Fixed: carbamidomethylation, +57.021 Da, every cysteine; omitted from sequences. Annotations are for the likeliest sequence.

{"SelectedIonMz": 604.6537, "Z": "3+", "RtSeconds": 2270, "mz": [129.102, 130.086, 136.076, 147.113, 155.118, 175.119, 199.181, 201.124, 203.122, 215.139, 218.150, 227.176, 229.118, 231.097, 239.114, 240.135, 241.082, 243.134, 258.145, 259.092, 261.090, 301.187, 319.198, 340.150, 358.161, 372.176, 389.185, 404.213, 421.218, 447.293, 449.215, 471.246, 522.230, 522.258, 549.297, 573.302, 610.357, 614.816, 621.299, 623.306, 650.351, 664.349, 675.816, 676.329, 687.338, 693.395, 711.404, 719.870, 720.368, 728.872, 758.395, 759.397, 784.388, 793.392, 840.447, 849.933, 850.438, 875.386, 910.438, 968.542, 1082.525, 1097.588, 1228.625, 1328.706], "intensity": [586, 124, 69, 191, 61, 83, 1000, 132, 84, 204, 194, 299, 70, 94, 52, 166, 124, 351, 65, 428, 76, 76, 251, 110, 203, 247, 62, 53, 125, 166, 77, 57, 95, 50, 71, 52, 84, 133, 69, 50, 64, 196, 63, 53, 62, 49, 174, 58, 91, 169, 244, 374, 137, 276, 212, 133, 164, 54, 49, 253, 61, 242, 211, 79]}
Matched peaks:
y1-H2O+	129.102
y1-NH3+	130.086
immonium Y	136.076
y1+	147.113
a2+	199.181
y2-NH3+	201.124
int. LE-CO	215.139
y2+	218.150
b2+	227.176
int. EV	229.118
int. ET	231.097
int. EK-H2O	240.135
int. EE-H2O	241.082
int. LE	243.134
int. EK	258.145
int. EE	259.092
int. ME	261.090
y3-H2O+	301.187
y3+	319.198
int. EEV-H2O	340.150
int. EEV	358.161
int. LEE	372.176
int. MEK	389.185
y4+	447.293
int. LEEV	471.246
int. KETY	522.258
y9++	549.297
y5+	610.357
y10++	614.816
y11++	664.349
y6-H2O+	693.395
y6+	711.404
y12-H2O++	719.870
y12-H2O++ isotope	720.368
y12++	728.872
y13-H2O++	784.388
y13++	793.392
y7+	840.447
y14++	849.933
y14++ isotope	850.438
y8+	968.542
y9+	1097.588
y10+	1228.625
Best hit: ILEEVMEKETYKTAK (prob. 0.99)
Molecular formula: C80H134N18O27S | Calculated mass: 1810.9387 Da | Bond coverage: 14 of 14 | Protein match: Endoplasmic reticulum junction formation protein lunapark (LNPK, Q9C0E8) | Species: Homo sapiens | Observed mass: 1810.939 Da

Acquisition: Taxon: Homo sapiens. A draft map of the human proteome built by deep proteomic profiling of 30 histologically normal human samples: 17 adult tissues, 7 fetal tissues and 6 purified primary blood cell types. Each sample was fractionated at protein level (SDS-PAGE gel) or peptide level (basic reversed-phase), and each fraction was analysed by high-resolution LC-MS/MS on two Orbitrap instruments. Sample conditions: clinical group: histologically normal; time: fetal; material: ovary; extract: basic reversed-phase peptide fractionation; method: basic reversed-phase fractionation, LTQ Orbitrap Elite; fraction: 10. Peptides were produced with trypsin as the protease. Peptide fragmentation: HCD.